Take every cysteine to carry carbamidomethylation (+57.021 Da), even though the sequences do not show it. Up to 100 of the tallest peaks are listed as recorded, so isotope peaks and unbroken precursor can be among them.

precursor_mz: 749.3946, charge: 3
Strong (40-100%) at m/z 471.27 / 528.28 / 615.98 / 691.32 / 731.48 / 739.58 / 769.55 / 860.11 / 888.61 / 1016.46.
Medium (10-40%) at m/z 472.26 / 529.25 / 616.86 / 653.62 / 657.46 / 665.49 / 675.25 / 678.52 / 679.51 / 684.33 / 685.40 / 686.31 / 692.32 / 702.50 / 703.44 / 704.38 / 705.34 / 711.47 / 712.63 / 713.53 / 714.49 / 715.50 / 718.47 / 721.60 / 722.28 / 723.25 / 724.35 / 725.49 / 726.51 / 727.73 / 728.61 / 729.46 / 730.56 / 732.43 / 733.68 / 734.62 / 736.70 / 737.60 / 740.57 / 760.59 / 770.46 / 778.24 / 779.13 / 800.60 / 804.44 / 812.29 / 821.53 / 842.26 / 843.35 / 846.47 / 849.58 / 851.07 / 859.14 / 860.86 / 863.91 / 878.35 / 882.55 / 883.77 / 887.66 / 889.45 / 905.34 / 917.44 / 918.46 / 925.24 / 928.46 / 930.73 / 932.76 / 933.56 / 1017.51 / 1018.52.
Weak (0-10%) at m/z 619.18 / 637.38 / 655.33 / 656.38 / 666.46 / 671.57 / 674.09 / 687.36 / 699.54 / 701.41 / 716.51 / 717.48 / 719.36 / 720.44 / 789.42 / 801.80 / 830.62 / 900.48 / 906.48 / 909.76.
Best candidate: YALEQLAQVPDITLYGPAQR
Reliability: 99%
Mods: none | Mass error: -5.5 ppm | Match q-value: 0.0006 | Neutral mass: 2245.162 Da | Residues the ladder does not order: Y1-Q5, L6-A7, P10-D11, I12-T13, P17-R20
Fragment matches: 471.27 = y4; 472.26 = y4 isotope; 528.28 = y5; 529.25 = y5 isotope; 615.98 = y11++; 665.49 = y12++; 691.32 = y6; 692.32 = y6 isotope; 729.46 = y13++; 769.55 = b14-H2O++; 789.42 = b7; 804.44 = y7; 821.53 = y15++; 860.11 = b15++; 888.61 = b16++; 917.44 = b8; 918.46 = b8 isotope; 1016.46 = b9; 1017.51 = b9 isotope; 1018.52 = y9

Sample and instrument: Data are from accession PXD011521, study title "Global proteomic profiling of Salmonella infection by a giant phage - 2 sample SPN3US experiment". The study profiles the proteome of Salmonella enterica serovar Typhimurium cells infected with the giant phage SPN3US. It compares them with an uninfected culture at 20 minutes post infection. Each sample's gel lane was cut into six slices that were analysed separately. Peptides were produced with trypsin as the protease. Measured on LTQ Orbitrap Velos. Expect fragment mass errors of up to 0.5 m/z.